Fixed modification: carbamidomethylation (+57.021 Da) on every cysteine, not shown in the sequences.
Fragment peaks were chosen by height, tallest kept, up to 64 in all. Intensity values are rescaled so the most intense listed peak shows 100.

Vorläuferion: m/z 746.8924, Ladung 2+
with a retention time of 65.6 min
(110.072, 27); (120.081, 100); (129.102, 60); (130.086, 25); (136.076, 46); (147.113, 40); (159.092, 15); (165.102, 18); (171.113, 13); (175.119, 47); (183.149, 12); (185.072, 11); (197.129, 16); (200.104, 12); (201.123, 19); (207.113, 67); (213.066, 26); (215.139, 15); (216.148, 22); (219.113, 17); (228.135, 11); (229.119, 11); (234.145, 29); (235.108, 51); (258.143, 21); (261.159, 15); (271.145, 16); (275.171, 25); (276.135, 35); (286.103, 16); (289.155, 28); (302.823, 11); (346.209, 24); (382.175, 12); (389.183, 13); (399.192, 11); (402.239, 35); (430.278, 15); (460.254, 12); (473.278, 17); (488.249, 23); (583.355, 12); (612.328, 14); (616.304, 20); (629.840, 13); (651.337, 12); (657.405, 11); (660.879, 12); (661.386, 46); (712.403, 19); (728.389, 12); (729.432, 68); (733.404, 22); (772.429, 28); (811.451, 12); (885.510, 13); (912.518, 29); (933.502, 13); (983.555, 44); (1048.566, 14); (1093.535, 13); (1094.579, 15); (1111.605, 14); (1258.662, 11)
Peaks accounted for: {"y1": 147.11, "y2": 234.15, "y5": 583.36, "y6": 712.40, "y8": 912.52, "y9": 983.56, "y10": 1111.61, "y11": 1258.66, "y11²⁺": 629.84, "b2": 235.11, "b3": 382.18, "y1-H2O": 129.10, "y1-NH3": 130.09, "y10-NH3": 1094.58, "a2": 207.11, "Imm-H": 110.07, "Imm-F": 120.08}
Putative IDs:
- SFFQATVEHLVSK | 0.99
Modifications: none
Monoisotopic mass: 1491.7722 Da
Precursor error: -1.3 ppm
Matched intensity: 38%
Bonds covered: 8 of 12
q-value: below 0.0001
Taxon: Mus musculus
Precursor neutral mass: 1491.770 Da
Residues whose order the peaks leave open: S1-F2, T6-V7, H9-V11

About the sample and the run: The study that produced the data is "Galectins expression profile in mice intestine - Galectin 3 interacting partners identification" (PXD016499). The sample originates from Mus musculus. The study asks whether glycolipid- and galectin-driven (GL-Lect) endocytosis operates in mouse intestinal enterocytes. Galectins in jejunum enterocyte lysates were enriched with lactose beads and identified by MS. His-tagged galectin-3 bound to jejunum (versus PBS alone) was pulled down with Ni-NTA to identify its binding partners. Sample conditions: strain: C57BL/6; material: jejunum enterocytes. enzyme=trypsin. The technique used to fragment the peptides was HCD.